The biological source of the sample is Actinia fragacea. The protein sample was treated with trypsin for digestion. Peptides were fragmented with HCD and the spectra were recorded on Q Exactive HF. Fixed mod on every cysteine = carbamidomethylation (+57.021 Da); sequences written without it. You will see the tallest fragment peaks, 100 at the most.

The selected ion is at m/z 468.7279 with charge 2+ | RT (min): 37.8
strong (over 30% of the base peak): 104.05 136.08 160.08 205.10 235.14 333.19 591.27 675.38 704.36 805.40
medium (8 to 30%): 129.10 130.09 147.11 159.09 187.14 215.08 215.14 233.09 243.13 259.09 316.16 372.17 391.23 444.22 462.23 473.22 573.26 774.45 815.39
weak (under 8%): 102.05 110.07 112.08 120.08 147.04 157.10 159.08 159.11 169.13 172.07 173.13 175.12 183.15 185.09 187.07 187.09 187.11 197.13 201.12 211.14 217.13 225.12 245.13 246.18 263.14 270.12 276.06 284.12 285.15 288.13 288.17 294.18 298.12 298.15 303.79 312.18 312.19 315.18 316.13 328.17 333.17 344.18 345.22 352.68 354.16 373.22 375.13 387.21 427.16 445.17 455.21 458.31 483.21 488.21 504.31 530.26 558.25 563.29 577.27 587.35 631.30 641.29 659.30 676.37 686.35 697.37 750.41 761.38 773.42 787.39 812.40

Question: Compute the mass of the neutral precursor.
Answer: Take the m/z, subtract 1.00728, multiply what remains by 2, and you get 935.441 Da.

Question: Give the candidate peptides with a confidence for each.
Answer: MTLEEWK (0.99)

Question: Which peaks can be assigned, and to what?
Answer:
m/z 102.05: Imm-E
m/z 104.05: Imm-M
m/z 129.10: y1-H2O
m/z 130.09: y1-NH3
m/z 147.11: y1
m/z 159.09: Imm-W
m/z 187.14: internal-TL-CO
m/z 197.13: internal-TL-H2O
m/z 205.10: a2
m/z 215.08: b2-H2O
m/z 215.14: internal-TL
m/z 225.12: internal-LE-H2O
m/z 233.09: b2
m/z 243.13: internal-LE
m/z 259.09: internal-EE
m/z 288.13: internal-EW-CO
m/z 298.12: internal-EW-H2O
m/z 315.18: y2-H2O
m/z 316.13: internal-EW
m/z 316.16: y2-NH3
m/z 328.17: b3-H2O
m/z 333.19: y2
m/z 344.18: internal-TLE
m/z 352.68: y5^2+
m/z 354.16: internal-LEE-H2O
m/z 372.17: internal-LEE
m/z 427.16: internal-EEW-H2O
m/z 444.22: y3-H2O
m/z 445.17: internal-EEW
m/z 462.23: y3
m/z 473.22: internal-TLEE
m/z 558.25: internal-LEEW
m/z 573.26: y4-H2O
m/z 591.27: y4
m/z 686.35: y5-H2O
m/z 704.36: y5
m/z 787.39: y6-H2O
m/z 805.40: y6

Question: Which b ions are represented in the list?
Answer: b2.

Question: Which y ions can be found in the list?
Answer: y1, y2, y3, y4, y5 and y6.

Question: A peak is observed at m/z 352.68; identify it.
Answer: The m/z 352.68 peak is y5^2+, meaning the last 5 residues (LEEWK), charge 2+.